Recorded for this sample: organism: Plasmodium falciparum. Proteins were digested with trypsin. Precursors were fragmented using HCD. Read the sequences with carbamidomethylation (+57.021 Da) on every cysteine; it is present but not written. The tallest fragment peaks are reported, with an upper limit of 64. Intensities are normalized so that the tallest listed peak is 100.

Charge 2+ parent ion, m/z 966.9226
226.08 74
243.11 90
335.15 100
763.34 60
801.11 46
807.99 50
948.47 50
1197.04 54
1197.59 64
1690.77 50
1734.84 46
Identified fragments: 226.08 b2-NH3 | 243.11 b2 | 335.15 y2 | 763.34 y6 | 1197.59 y10 | 1690.77 y14
Candidates:
#1 NQTNDYSYAIAELDCR [probable, 90%]
Modified residues: only the fixed ones
Explained intensity: 64%
Cleavages seen: 4 of 15
Residues the ladder does not order: N1-Q2, T3-Y6, S7-I10, A11-D14, C15-R16